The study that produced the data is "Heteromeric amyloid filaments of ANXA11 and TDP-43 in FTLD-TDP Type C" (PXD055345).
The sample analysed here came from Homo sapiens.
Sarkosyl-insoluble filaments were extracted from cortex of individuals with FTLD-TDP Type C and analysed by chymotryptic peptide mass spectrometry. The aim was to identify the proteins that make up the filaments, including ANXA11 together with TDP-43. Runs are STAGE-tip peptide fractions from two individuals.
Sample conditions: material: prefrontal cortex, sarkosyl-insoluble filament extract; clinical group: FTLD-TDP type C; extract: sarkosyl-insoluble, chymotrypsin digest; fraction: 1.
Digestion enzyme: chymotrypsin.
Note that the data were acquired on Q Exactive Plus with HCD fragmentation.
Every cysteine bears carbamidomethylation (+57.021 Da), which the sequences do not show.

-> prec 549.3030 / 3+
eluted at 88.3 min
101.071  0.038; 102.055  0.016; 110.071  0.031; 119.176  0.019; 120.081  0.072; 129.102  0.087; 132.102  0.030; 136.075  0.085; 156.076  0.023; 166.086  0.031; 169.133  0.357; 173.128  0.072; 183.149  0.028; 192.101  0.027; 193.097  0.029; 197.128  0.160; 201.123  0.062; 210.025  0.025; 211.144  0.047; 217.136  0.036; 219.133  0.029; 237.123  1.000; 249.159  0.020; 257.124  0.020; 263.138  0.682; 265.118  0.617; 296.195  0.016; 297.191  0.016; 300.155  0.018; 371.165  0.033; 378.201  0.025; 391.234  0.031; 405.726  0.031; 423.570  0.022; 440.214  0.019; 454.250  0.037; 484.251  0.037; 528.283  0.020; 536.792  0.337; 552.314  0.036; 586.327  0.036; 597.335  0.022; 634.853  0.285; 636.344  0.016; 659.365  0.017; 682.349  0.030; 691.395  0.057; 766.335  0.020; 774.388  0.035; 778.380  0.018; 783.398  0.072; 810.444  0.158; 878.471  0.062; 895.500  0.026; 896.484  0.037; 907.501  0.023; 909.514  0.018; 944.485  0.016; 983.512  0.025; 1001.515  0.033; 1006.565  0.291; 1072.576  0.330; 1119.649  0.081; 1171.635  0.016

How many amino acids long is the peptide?
It contains 14 residues.

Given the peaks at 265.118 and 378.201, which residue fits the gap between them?
The step is 113.083; leucine or isoleucine (L/I) has residue mass 113.084 and matches it.

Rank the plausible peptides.
TYIPVPARDLEKPF
Match confidence: near certain

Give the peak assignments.
ion	m/z
y1+	166.086
y2+	263.138
y3+	391.234
y9+	1072.576
y9++	536.792
y10+	1171.635
y10++	586.327
y11++	634.853
y11+++	423.570
y12++	691.395
b2+	265.118
b3+	378.201
y9-NH3++	528.283
a2+	237.123
int(PV-CO)	169.133
int(IP-CO)	183.149
int(PV)	197.128
int(IP)	211.144
int(PVPARD)	636.344
int(PARDLE)	682.349
E immonium	102.055
F immonium	120.081
Y immonium	136.075